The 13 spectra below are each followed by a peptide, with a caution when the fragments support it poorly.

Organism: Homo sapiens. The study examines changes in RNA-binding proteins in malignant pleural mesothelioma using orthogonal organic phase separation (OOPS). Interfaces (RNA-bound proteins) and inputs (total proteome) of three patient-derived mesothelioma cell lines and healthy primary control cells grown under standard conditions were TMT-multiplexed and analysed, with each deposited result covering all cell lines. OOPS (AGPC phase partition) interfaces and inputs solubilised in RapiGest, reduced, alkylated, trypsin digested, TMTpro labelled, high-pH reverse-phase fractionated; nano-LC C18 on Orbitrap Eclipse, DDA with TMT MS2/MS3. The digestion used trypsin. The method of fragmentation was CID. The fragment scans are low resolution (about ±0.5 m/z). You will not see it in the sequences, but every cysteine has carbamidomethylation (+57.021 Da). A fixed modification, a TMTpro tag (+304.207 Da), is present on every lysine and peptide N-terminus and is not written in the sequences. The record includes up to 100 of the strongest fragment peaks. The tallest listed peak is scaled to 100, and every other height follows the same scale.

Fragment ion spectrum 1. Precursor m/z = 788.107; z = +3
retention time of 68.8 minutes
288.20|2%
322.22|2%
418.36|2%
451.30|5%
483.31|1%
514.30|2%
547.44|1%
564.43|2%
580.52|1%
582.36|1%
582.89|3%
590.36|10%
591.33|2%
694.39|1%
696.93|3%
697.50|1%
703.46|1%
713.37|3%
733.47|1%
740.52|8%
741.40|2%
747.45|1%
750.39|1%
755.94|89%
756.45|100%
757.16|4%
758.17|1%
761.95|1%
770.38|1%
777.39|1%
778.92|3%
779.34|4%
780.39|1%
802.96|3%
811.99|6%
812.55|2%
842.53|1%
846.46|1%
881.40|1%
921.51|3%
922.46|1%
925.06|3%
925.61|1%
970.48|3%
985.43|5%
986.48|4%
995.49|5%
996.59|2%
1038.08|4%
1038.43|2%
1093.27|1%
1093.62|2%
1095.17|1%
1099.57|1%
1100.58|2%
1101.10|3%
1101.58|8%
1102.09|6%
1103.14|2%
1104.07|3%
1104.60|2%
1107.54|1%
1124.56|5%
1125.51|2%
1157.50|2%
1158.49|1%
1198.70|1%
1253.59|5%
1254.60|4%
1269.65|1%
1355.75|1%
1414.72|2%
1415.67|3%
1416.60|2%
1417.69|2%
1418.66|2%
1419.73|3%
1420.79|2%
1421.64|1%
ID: KVEQAVETEPEPELR
P(correct): 0.90
Identified fragments:
- 582.89: b5²⁺
- 696.93: b7²⁺
- 740.52: y6
- 741.40: y6 isotope
- 802.96: b9-H2O²⁺
- 811.99: b9²⁺
- 925.06: b11²⁺
- 970.48: y8
- 1038.08: b13²⁺

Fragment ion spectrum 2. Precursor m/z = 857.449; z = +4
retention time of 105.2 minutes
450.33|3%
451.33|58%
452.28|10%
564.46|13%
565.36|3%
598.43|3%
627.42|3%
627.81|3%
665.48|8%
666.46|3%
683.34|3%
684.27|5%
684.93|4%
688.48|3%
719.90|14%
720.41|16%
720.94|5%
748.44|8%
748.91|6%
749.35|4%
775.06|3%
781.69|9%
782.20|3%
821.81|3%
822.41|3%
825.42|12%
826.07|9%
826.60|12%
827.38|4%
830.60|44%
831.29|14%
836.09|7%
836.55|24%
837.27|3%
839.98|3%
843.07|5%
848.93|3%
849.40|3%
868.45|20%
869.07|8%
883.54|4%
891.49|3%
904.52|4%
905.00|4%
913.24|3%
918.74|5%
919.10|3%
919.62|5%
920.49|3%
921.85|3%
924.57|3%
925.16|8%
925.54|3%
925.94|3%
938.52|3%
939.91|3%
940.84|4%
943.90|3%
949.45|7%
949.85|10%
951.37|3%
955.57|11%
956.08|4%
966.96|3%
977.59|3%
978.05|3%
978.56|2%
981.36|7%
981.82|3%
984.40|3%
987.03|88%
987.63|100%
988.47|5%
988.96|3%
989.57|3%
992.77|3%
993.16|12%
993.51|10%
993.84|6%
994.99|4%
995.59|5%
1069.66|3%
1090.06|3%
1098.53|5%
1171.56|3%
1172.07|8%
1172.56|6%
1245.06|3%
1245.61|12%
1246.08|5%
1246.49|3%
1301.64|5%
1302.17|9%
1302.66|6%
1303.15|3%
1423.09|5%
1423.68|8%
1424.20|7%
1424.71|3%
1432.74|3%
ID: HVGPGVLSMANAGPNTN(deam)GSQFFICTIK
P(correct): 0.75
Alternative assignments: HVGPGVLSMANAGPN(deam)TNGSQFFICTIK (confidence 0.15)
Identified fragments (first sequence):
- 451.33: y1
- 452.28: y1 isotope
- 564.46: y2
- 565.36: y2 isotope
- 598.43: b3
- 665.48: y3
- 666.46: y3 isotope
- 719.90: b12²⁺
- 748.44: b13²⁺
- 825.42: y4
- 938.52: y5
- 1245.61: b22²⁺

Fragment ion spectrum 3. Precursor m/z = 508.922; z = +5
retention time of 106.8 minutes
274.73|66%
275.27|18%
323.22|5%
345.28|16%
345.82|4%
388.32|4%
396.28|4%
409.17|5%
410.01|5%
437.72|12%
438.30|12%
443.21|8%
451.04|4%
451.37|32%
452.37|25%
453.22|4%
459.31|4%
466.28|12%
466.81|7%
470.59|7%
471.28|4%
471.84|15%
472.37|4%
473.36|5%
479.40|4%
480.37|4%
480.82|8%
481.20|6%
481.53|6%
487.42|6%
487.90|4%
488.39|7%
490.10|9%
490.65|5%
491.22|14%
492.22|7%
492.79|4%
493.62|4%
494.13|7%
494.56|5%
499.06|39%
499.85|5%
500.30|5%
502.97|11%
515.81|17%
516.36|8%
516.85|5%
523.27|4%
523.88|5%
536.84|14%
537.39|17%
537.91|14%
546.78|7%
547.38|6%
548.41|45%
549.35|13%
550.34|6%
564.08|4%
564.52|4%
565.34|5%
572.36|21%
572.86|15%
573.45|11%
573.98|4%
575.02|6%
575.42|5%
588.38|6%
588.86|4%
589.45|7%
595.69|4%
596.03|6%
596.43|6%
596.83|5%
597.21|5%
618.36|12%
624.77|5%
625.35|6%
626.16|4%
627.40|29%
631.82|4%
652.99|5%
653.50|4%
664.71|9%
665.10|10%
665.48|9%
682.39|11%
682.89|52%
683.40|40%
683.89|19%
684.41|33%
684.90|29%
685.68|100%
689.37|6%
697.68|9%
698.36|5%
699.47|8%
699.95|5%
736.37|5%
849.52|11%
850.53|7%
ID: VTIAQGGVLPNIQAVLLPK with an M+1 precursor
P(correct): 0.70
Alternative assignments: other (confidence 0.30)
Identified fragments:
- 274.73: y2²⁺
- 451.37: y1
- 536.84: y7²⁺
- 548.41: y2
- 549.35: y2 isotope
- 572.36: b9²⁺
- 618.36: b3

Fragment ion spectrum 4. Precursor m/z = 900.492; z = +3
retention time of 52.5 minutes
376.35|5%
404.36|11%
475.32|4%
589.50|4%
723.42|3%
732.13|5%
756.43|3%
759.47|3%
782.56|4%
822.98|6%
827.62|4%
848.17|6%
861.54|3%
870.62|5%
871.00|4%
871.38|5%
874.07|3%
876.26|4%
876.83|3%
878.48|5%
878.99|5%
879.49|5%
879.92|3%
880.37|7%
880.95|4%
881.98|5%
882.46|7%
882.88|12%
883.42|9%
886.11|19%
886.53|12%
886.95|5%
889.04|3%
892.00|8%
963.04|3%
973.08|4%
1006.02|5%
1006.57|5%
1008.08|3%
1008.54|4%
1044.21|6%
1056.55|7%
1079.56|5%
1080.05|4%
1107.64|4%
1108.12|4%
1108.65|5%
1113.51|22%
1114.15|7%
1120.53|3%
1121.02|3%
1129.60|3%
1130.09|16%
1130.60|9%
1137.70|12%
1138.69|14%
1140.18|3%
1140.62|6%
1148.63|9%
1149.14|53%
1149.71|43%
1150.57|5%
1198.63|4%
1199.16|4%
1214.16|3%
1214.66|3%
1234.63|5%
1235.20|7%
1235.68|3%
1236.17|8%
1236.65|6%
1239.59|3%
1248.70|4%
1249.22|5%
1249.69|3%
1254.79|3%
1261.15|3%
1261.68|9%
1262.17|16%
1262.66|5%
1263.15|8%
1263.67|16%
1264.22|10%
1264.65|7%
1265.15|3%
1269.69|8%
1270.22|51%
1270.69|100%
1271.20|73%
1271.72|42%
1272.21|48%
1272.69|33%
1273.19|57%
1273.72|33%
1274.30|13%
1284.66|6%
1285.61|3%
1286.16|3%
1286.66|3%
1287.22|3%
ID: VANTSTQTMGPR(me)PAAAAAAATPAVR
P(correct): 0.25
Alternative assignments: PYCGM(ox)LSKSDIKESR (confidence 0.10); other (confidence 0.65)
Identified fragments (first sequence):
- 404.36: b1
- 475.32: b2
- 589.50: b3
- 756.43: y8
- 827.62: y9
- 878.48: b6
- 1006.57: b7
- 1107.64: b8
- 1113.51: y23²⁺
- 1130.09: b21²⁺
- 1137.70: y13
- 1148.63: y24²⁺
- 1263.67: b24²⁺

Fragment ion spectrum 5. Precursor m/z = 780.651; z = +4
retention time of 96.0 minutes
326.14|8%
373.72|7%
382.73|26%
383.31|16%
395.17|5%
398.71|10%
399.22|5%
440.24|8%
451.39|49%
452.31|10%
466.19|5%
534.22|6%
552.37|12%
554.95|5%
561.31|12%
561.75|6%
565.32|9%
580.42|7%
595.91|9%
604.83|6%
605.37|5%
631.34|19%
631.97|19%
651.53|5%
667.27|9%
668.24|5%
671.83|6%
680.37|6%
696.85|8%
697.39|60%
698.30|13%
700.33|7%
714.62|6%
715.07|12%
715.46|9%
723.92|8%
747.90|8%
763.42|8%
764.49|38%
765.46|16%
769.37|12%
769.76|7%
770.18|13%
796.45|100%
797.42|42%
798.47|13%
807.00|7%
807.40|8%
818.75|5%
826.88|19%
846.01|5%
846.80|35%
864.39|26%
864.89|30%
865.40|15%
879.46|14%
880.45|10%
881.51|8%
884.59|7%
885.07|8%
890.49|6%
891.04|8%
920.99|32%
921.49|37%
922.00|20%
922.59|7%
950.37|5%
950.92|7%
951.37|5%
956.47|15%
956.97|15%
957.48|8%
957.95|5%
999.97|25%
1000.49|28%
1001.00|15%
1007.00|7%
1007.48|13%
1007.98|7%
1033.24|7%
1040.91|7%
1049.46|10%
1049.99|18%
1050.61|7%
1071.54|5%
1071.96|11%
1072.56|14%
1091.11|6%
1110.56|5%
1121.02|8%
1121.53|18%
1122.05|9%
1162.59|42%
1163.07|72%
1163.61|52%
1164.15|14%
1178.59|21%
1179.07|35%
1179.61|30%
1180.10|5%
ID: none found

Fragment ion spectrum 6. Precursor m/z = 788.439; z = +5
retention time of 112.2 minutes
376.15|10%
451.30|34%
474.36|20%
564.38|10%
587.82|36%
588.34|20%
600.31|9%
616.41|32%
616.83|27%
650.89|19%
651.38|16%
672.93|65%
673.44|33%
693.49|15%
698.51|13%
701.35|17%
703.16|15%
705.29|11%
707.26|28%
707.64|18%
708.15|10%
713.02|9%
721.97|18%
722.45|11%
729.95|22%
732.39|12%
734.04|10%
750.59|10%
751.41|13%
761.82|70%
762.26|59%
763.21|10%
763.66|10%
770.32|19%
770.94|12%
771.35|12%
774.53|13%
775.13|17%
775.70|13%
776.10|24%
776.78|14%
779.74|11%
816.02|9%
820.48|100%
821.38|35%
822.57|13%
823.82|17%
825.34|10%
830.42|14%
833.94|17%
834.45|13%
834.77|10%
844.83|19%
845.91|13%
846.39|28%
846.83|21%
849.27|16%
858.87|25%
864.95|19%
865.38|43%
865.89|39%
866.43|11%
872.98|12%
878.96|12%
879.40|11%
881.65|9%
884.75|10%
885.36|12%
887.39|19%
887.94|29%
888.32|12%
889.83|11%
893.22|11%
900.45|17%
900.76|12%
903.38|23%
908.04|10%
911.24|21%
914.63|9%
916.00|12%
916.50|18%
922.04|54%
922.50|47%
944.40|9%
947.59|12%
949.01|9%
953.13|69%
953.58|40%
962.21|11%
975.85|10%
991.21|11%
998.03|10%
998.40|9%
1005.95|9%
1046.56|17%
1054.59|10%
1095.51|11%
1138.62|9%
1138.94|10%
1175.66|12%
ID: TITDVINIGIGGSDLGPLMVTEALKPYSSGGPR with an M+1 precursor
P(correct): 0.85
Alternative assignments: other (confidence 0.15)
Identified fragments:
- 820.48: y8
- 821.38: y8 isotope
- 834.45: b5
- 865.38: y23³⁺
- 922.04: y25³⁺
- 947.59: b6

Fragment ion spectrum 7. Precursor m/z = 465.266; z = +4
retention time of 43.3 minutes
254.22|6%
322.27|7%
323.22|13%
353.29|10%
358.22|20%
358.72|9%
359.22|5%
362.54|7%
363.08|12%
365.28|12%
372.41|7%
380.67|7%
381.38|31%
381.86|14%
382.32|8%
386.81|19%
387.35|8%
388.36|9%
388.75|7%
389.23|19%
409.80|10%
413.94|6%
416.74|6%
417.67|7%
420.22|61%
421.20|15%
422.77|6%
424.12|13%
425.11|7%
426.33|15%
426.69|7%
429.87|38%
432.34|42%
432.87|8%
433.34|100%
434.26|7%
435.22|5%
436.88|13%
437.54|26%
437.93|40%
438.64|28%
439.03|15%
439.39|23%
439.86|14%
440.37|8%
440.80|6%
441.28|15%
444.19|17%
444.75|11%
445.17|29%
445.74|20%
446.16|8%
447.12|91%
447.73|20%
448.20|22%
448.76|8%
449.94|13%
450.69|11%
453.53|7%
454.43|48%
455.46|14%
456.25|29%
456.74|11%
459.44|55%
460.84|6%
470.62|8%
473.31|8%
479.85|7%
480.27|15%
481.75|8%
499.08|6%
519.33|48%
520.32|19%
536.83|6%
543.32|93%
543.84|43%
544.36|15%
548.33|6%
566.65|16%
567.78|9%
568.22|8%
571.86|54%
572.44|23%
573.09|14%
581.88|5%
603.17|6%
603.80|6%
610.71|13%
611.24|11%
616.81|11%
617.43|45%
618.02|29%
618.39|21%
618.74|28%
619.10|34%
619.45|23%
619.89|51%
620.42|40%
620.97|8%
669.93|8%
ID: RYNIPHGPVVGSTR with an M+1 precursor
P(correct): 0.98
Identified fragments:
- 358.22: y7²⁺
- 363.08: y3
- 386.81: y8²⁺
- 420.22: y4
- 421.20: y4 isotope
- 433.34: a1
- 519.33: y5
- 520.32: y5 isotope
- 543.32: b6²⁺
- 571.86: b7²⁺
- 617.43: y12²⁺
- 620.42: b8²⁺

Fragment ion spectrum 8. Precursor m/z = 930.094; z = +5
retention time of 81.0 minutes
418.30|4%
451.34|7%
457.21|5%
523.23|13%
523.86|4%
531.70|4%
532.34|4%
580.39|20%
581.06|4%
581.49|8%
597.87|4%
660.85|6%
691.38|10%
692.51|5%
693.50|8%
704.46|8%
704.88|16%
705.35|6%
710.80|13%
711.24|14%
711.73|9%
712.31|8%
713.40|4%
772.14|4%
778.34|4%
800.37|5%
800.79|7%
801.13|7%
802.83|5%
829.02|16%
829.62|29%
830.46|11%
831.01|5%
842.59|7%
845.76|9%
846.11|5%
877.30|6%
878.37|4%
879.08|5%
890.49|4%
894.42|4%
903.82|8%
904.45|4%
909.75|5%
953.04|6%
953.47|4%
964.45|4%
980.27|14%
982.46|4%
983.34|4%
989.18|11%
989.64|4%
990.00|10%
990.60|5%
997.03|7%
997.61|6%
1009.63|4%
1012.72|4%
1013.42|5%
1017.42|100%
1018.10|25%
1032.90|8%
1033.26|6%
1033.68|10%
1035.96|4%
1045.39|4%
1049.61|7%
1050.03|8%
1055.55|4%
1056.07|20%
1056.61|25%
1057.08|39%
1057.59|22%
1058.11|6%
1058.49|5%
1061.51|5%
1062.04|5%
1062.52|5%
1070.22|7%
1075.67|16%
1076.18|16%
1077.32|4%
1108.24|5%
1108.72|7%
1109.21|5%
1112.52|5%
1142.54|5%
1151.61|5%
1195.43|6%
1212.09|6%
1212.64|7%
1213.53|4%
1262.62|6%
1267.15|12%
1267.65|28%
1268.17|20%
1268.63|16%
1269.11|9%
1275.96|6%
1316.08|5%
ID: IDPTVTMMQVEEKPDVTYSDVGGCKEQIEK with an M+3 precursor
P(correct): 0.85
Alternative assignments: other (confidence 0.15)
Identified fragments:
- 418.30: b1
- 451.34: y1
- 580.39: y2
- 693.50: y3
- 829.02: y9²⁺
- 1056.07: b13²⁺
- 1267.65: y17²⁺

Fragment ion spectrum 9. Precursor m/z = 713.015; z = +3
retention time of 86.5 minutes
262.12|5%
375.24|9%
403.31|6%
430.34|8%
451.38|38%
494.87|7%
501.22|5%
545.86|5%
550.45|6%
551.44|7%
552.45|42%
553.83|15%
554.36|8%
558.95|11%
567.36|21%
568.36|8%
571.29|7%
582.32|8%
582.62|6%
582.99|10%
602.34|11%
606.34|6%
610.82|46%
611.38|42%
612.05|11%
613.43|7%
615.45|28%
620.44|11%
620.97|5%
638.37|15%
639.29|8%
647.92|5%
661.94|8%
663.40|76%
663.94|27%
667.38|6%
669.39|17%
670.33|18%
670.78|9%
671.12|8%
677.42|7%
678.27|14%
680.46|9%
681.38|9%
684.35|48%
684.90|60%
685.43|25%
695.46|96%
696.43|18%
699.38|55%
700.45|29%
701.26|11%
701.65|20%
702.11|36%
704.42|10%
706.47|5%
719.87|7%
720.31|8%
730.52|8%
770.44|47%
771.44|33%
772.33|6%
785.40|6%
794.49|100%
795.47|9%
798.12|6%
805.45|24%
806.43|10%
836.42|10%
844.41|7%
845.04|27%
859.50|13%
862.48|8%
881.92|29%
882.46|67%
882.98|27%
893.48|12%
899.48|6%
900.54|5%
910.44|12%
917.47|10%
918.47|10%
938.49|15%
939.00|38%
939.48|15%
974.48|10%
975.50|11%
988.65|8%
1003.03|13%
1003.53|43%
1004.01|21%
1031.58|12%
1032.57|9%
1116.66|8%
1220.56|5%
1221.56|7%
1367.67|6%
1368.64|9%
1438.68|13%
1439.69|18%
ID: DATNVGDEGGFAPNILEN
P(correct): 0.90
Identified fragments:
- 262.12: y2
- 375.24: y3
- 582.32: b9²⁺
- 602.34: y5
- 610.82: b10²⁺
- 684.35: b11²⁺
- 699.38: y6
- 700.45: y6 isotope
- 706.47: b4
- 719.87: b12²⁺
- 770.44: y7
- 805.45: b5
- 806.43: b5 isotope
- 844.41: b6-H2O
- 862.48: b6
- 881.92: b15²⁺
- 899.48: y8-H2O
- 917.47: y8
- 938.49: b16²⁺
- 974.48: y9
- 1003.03: b17²⁺
- 1031.58: y10
- 1032.57: y10 isotope
- 1220.56: b10
- 1367.67: b11
- 1438.68: b12

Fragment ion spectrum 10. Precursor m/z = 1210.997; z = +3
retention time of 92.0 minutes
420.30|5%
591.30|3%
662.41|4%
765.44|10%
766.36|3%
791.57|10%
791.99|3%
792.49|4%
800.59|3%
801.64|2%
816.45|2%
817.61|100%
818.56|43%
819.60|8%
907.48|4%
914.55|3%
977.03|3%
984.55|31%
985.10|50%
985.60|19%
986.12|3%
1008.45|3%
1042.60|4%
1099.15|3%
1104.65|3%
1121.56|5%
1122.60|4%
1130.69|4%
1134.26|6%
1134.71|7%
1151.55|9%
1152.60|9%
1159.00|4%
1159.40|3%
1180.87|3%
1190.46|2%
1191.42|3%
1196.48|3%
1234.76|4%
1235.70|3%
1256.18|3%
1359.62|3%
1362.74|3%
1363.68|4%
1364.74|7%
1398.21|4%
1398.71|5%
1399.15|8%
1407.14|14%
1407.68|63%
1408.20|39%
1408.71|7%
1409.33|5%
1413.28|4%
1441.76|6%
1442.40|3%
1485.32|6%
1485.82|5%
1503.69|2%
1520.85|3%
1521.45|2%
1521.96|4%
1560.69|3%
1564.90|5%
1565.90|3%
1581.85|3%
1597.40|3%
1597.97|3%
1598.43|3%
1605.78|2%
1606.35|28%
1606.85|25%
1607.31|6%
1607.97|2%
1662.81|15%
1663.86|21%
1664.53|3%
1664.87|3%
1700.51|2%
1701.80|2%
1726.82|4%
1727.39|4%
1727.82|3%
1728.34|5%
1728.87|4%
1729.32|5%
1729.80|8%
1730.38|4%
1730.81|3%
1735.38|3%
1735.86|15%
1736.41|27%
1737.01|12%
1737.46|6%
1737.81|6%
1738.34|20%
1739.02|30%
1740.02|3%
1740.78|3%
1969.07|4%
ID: DGNASGTTLLEALDCILPPTRPTDKPLR with an M+1 precursor
P(correct): 0.99
Identified fragments:
- 420.30: b1
- 591.30: b3
- 662.41: b4
- 791.57: y11²⁺
- 817.61: y4
- 818.56: y4 isotope
- 907.48: b7
- 914.55: y5-H2O
- 984.55: y14²⁺
- 1008.45: b8
- 1121.56: b9
- 1122.60: b9 isotope
- 1130.69: y7
- 1134.26: y17²⁺
- 1152.60: b27³⁺
- 1234.76: b10
- 1235.70: b10 isotope
- 1363.68: b11
- 1407.68: b24²⁺
- 1564.90: y11-NH3
- 1565.90: y11-NH3 isotope
- 1581.85: y11
- 1606.35: y27²⁺
- 1662.81: b14
- 1663.86: b26-NH3²⁺

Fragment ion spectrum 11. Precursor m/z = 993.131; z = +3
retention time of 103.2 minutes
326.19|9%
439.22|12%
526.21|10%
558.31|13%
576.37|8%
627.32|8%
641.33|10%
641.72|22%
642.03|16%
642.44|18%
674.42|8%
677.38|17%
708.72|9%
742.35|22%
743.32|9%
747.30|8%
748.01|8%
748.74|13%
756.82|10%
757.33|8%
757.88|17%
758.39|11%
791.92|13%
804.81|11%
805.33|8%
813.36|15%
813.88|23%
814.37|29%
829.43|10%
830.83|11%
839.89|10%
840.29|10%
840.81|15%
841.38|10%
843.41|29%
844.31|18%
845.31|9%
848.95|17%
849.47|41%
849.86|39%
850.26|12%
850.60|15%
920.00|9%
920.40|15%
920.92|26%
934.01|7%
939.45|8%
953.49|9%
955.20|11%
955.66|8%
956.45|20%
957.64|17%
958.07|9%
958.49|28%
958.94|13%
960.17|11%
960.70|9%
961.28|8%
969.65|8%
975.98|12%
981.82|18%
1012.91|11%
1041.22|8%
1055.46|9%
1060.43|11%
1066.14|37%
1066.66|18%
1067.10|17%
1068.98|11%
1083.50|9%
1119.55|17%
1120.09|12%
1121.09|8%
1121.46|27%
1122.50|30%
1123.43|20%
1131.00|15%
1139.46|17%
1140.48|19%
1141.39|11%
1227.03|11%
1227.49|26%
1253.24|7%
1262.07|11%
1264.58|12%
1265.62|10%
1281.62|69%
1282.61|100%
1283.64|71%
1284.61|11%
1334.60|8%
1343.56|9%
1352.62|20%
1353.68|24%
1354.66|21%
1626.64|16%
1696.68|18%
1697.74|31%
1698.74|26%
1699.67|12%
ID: TS(ph)TFCGTPEFLAPEVLTDTSYTR
P(correct): 0.50
Alternative assignments: TSTFCGT(ph)PEFLAPEVLTDTSYTR (confidence 0.20); TST(ph)FCGTPEFLAPEVLTDTSYTR (confidence 0.15); T(ph)STFCGTPEFLAPEVLTDTSYTR (confidence 0.10)
Identified fragments (first sequence):
- 439.22: y3
- 526.21: y4
- 576.37: b3-H3PO4
- 627.32: y5
- 641.33: y11²⁺
- 674.42: b3
- 742.35: y6
- 743.32: y6 isotope
- 813.36: b11²⁺
- 839.89: b12-H2O²⁺
- 843.41: y7
- 844.31: y7 isotope
- 920.00: y16²⁺
- 939.45: y8-NH3
- 956.45: y8
- 960.70: parent-H3PO4³⁺
- 1055.46: y9
- 1121.46: b7-H2O
- 1139.46: b7
- 1227.03: b19²⁺
- 1264.58: y11-NH3
- 1265.62: y11-NH3 isotope
- 1281.62: y11
- 1334.60: y12-H2O
- 1352.62: y12
- 1696.68: b12

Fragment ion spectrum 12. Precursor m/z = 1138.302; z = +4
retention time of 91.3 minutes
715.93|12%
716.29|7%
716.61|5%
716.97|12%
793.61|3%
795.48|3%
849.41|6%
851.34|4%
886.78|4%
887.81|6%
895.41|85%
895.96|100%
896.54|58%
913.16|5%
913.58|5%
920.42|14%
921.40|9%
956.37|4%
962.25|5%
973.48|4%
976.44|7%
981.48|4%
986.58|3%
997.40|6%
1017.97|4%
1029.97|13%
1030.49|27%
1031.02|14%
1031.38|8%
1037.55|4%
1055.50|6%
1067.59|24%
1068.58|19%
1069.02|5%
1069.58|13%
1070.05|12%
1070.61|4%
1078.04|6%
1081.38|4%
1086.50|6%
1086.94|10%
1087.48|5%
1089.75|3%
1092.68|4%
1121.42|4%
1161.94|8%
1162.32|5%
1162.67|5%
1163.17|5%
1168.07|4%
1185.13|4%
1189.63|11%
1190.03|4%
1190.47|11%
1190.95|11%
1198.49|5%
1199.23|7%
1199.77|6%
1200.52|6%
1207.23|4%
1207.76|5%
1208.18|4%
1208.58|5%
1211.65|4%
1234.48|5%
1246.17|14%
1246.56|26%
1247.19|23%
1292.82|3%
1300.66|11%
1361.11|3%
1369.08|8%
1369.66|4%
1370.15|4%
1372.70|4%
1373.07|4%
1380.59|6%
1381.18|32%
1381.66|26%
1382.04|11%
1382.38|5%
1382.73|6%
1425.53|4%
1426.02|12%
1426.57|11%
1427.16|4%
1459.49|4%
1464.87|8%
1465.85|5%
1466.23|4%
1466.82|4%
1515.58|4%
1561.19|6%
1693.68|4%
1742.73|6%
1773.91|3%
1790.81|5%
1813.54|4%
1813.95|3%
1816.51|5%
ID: SNTGGQAFPQCVFDHWQILPGDPFDNSSRPSQVVAETR with an M+1 precursor
P(correct): 0.75
Alternative assignments: SNTGGQAFPQCVFDHWQILPGDPFDN(deam)SSRPSQVVAETR (confidence 0.05); SNTGGQAFPQCVFDHWQ(deam)ILPGDPFDNSSRPSQVVAETR (confidence 0.05); other (confidence 0.15)
Identified fragments (first sequence):
- 715.93: y13²⁺
- 849.41: b6
- 895.41: y16²⁺
- 920.42: b7
- 921.40: b7 isotope
- 986.58: y9
- 1030.49: y19²⁺
- 1067.59: b8
- 1068.58: b8 isotope
- 1086.94: y20²⁺ or y28³⁺
- 1189.63: b18²⁺
- 1207.23: y22²⁺
- 1211.65: y11-H2O
- 1246.56: b19²⁺
- 1369.08: y24²⁺
- 1426.57: y25²⁺
- 1813.95: b14

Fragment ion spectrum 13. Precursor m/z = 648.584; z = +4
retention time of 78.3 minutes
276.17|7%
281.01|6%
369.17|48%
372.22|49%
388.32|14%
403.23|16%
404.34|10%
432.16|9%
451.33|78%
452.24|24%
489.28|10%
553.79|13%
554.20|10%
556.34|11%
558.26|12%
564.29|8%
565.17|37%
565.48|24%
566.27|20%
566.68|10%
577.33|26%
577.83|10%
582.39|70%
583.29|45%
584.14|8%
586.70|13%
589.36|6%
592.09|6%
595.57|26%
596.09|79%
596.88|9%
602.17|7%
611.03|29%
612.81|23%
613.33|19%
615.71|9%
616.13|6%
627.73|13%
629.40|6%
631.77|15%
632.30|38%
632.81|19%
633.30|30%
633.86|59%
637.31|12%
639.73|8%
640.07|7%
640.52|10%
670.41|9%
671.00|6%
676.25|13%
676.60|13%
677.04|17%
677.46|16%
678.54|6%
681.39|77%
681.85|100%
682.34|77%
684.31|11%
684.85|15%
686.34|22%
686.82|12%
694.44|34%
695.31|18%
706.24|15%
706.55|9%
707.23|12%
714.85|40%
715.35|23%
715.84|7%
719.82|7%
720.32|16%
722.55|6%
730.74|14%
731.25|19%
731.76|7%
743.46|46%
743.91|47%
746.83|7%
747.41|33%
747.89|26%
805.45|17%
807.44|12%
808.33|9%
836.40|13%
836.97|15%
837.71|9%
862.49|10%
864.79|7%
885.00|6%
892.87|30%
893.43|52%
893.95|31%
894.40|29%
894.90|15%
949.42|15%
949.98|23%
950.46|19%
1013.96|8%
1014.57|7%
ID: unassigned